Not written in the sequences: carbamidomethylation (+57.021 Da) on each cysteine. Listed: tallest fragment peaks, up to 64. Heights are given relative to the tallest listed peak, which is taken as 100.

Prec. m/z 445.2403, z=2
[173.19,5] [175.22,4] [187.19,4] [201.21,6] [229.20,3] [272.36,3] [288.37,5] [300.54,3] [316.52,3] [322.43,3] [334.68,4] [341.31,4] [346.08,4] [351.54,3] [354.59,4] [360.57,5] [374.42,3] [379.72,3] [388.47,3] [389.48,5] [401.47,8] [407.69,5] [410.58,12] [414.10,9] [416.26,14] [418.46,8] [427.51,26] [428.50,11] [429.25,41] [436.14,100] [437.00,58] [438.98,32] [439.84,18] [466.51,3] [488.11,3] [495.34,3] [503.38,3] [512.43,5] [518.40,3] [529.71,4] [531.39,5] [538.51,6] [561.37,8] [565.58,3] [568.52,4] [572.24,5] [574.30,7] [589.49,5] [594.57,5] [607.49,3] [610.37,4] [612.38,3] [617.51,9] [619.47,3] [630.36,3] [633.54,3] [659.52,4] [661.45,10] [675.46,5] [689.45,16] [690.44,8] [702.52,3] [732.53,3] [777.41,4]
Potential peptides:
- SISAGDALR - probable, 90%
Calculated monoisotopic mass: 888.4665 Da; Precursor error: -0.5 ppm; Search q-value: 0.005
Assignments:
[173.19,5] [a2] [175.22,4] [y1] [187.19,4] [?] [201.21,6] [b2] [229.20,3] [?] [272.36,3] [?] [288.37,5] [?] [300.54,3] [?] [316.52,3] [?] [322.43,3] [?] [334.68,4] [?] [341.31,4] [?] [346.08,4] [?] [351.54,3] [?] [354.59,4] [?] [360.57,5] [?] [374.42,3] [?] [379.72,3] [?] [388.47,3] [?] [389.48,5] [?] [401.47,8] [?] [407.69,5] [?] [410.58,12] [?] [414.10,9] [?] [416.26,14] [b5] [418.46,8] [?] [427.51,26] [?] [428.50,11] [?] [429.25,41] [?] [436.14,100] [prec-H2O^2+] [437.00,58] [?] [438.98,32] [?] [439.84,18] [?] [466.51,3] [?] [488.11,3] [?] [495.34,3] [?] [503.38,3] [?] [512.43,5] [?] [518.40,3] [?] [529.71,4] [?] [531.39,5] [?] [538.51,6] [?] [561.37,8] [?] [565.58,3] [?] [568.52,4] [?] [572.24,5] [?] [574.30,7] [?] [589.49,5] [?] [594.57,5] [?] [607.49,3] [?] [610.37,4] [?] [612.38,3] [?] [617.51,9] [?] [619.47,3] [?] [630.36,3] [?] [633.54,3] [?] [659.52,4] [?] [661.45,10] [?] [675.46,5] [?] [689.45,16] [y7] [690.44,8] [y7 isotope] [702.52,3] [?] [732.53,3] [?] [777.41,4] [?]

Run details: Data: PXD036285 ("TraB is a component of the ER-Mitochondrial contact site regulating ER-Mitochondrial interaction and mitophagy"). Taxonomy: Arabidopsis thaliana. Sample details: material: cell suspension culture; strain: PSB-D. Protease used: trypsin. For these measurements the instrument was LTQ Orbitrap Velos. Expect fragment mass errors of up to 0.5 m/z.